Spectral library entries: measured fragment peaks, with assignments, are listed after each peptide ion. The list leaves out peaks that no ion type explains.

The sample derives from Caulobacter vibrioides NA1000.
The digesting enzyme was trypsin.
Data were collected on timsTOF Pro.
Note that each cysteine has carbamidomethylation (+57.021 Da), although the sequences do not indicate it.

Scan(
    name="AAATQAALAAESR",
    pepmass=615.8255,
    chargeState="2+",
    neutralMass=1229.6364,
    mz=[230.1108, 262.1487, 283.1422, 297.1532, 301.1529, 315.1636, 372.1849, 384.2267, 391.1932, 425.2143, 426.2008, 443.2235, 449.7419, 462.2306, 496.2550, 514.2585, 533.2670, 544.7894, 557.3034, 567.2944, 571.2923, 585.3022, 606.8167, 646.3496, 680.3725, 698.3804, 717.3889, 769.4222, 788.4243, 899.4575, 916.4851, 1017.5327, 1070.5514, 1088.5609],
    abundance=[3, 5, 5, 6, 6, 6, 6, 5, 22, 12, 4, 12, 6, 26, 10, 13, 43, 5, 5, 4, 6, 5, 7, 57, 5, 5, 76, 5, 100, 9, 48, 26, 4, 8],
    assignment=["internal-TQ", "y2", "internal-ATQ-H2O", "b4-H2O", "internal-ATQ", "b4", "internal-AATQ", "internal-QAAL", "y3", "b5-H2O", "b5-NH3", "b5", "y9-H2O^2", "y4", "b6-H2O", "b6", "y5", "y11^2", "a7", "b7-H2O", "y12-H2O^2", "b7", "p-H2O^2", "y6", "b8-H2O", "b8", "y7", "b9", "y8", "y9-NH3", "y9", "y10", "y11-H2O", "y11"]
)
Reliability: near certain

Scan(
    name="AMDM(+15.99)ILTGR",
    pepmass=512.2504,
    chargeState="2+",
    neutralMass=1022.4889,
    mz=[318.1100, 333.1868, 376.1540, 428.2614, 429.2405, 446.2707, 507.1960, 559.3548, 642.3917, 691.3125, 706.3907, 757.4196, 803.4127, 821.4214, 888.4615],
    abundance=[22, 37, 10, 5, 5, 100, 10, 88, 23, 5, 6, 42, 9, 34, 5],
    assignment=["b3", "y3", "internal-DM(+15.99)I", "y4-H2O", "y4-NH3", "y4", "internal-MDM(+15.99)I", "y5", "y6-CH4SO", "b6", "y6", "y7-CH4SO", "y7-H2O", "y7", "y8-CH4SO"]
)
Reliability: near certain

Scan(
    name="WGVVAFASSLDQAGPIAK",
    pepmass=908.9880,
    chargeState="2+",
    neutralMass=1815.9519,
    mz=[201.1222, 244.1079, 343.1764, 485.3044, 513.2798, 556.3461, 729.3849, 799.4276, 818.4193, 912.5143, 999.5501, 1086.5840, 1157.6315, 1304.6827],
    abundance=[24, 69, 100, 30, 83, 24, 27, 38, 27, 31, 28, 76, 50, 41],
    assignment=["y2-NH3", "b2", "b3", "y5", "b5", "y6", "y15-NH3^2", "y8", "b8", "y9", "y10", "y11", "y12", "y13"]
)
Reliability: near certain